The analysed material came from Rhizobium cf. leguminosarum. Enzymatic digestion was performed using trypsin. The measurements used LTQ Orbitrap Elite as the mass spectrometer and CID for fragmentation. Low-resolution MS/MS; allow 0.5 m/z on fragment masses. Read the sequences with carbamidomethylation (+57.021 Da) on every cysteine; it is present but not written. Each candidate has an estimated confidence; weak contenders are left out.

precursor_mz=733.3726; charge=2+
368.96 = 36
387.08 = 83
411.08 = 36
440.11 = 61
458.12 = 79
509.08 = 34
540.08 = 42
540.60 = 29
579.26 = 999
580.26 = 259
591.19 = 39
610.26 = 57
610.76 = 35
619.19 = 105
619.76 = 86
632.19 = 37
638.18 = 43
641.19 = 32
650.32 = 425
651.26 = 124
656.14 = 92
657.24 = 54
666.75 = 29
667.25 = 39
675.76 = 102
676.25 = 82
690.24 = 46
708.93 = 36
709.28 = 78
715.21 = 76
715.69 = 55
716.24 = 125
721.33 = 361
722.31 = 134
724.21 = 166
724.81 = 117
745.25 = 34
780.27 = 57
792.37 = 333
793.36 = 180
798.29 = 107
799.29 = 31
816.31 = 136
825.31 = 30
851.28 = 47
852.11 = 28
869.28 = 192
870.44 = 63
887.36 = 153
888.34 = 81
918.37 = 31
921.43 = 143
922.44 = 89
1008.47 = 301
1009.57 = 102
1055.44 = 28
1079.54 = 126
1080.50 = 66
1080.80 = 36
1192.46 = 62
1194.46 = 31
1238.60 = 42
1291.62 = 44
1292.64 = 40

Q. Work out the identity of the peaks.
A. 387.08 b4, 411.08 y3, 440.11 b5-18, 458.12 b5, 579.26 y5, 580.26 y5 M+1, 619.19 y13^2+, 650.32 y6, 651.26 y6 M+1, 656.14 b7-18, 675.76 y14^2+, 721.33 y7, 722.31 y7 M+1, 724.21 parent-18^2+, 745.25 b8, 792.37 y8, 793.36 y8 M+1, 798.29 b9-18, 799.29 b9-18 M+1, 816.31 b9, 869.28 b10-18, 870.44 b10-18 M+1, 887.36 b10, 888.34 b10 M+1, 921.43 y9, 922.44 y9 M+1, 1008.47 y10, 1009.57 y10 M+1, 1055.44 b12, 1079.54 y11, 1080.50 y11 M+1, 1192.46 b13, 1291.62 b14, 1292.64 b14 M+1

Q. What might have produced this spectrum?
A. DLGTASEAAAPAHVR
Estimated probability: 99%

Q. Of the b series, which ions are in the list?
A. b4, b5, b8, b9, b10, b12, b13 and b14.

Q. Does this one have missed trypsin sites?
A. No site was missed.